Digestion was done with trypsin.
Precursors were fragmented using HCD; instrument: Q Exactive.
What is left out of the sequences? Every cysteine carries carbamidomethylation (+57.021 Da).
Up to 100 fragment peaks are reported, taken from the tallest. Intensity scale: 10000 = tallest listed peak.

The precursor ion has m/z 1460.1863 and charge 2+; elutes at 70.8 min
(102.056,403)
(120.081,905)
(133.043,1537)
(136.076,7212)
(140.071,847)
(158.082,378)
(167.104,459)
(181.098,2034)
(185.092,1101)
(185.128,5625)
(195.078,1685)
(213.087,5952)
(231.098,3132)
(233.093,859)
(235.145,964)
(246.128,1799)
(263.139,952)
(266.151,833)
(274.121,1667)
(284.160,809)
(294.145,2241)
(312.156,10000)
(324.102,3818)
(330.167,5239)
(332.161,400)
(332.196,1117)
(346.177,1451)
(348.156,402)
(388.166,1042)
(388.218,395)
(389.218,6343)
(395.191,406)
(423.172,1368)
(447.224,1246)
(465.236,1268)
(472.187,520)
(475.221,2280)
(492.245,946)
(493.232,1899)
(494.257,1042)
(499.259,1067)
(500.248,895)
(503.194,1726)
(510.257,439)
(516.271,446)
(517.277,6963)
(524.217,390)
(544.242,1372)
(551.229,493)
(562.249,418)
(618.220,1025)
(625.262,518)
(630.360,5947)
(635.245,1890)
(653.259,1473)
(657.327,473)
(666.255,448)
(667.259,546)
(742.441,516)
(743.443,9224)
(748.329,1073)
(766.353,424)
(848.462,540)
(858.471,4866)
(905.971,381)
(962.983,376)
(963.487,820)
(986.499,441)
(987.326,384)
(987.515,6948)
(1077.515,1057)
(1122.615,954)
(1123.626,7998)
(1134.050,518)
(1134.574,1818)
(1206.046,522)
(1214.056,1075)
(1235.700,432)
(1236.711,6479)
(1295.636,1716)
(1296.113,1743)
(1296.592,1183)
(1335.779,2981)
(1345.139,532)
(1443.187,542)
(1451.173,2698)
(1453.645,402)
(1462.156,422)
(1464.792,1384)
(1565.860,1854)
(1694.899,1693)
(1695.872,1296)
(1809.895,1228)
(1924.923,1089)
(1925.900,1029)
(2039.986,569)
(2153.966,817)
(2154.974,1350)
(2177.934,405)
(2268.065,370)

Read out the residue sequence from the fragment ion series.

Precursor (2+) at m/z 1460.1863: neutral mass 2918.358 Da.

y series | from C-terminus | start H2O + H+ (19.018):
y1 185.128: +166.110 = R(+10.01)
y2 332.196: +147.068 = F
y3 389.218: +57.022 = G
y4 517.277: +128.059 = Q
y5 630.360: +113.083 = L/I
y6 743.443: +113.083 = L/I
y7 858.471: +115.028 = D
y8 987.515: +129.044 = E
y9 1123.626: +136.111 = K(+8.01)
y10 1236.711: +113.085 = L/I
y11 1335.779: +99.068 = V
y13 1565.860: +230.081 = possibly E + T
y14 1694.899: +129.039 = E
y? 2039.986: +345.087 = a gap of unknown composition
From the last y ion to the intact peptide (MH+): 879.38 = a gap of unknown composition

b series read N-terminus first; origin at a proton (1.007):
b2 231.098: +230.091 = possibly E + T, or M + V
b3 330.167: +99.069 = V
b4 493.232: +163.065 = Y
b5 653.259: +160.027 = C(+57.02)
b6 766.353: +113.094 = L/I

The complement of y 2039.986 lies 114.03 from b 766.353: N

Together the steps give [230.091 Da]VYCLN[345.087 Da]E[230.081 Da]VLK[+8.0142]EDLLQGFR[+10.0083], with each open stretch written as its mass. L = Leu or Ile.

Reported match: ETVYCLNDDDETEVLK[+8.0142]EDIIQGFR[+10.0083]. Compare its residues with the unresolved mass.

- ET: calculated 230.090, observed 230.091
- DDD: calculated 345.081, observed 345.087
- TE: calculated 230.090, observed 230.081
Calculated mass 2918.361 Da; observed 2918.358 Da.

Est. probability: 99%
Labelled peaks: a1+ (102.056), imm. F (120.081), imm. C(cam) (133.043), imm. Y (136.076), y1+ (185.128), b2-H2O+ (213.087), b2+ (231.098), internal-VY-CO (235.145), internal-CL-CO (246.128), internal-VY (263.139), internal-CL (274.121), b3-H2O+ (312.156), internal-YC (324.102), b3+ (330.167), y2+ (332.196), internal-CLN (388.166), y3+ (389.218), internal-VYC (423.172), a4+ (465.236), b4-H2O+ (475.221), b4+ (493.232), y4-NH3+ (500.248), internal-CLND (503.194), y4+ (517.277), internal-TVYC (524.217), internal-YCLN (551.229), a5+ (625.262), y5+ (630.360), b5-H2O+ (635.245), b5+ (653.259), y6+ (743.443), b6-H2O+ (748.329), b6+ (766.353), y7+ (858.471), y16++ (962.983), y16++ iso1 (963.487), y8+ (987.515), y18++ (1077.515), y9+ (1123.626), y19++ (1134.050), y10+ (1236.711), y11+ (1335.779), y22++ (1345.139), p-H2O++ (1451.173), y13+ (1565.860), y14+ (1694.899), y17+ (2039.986)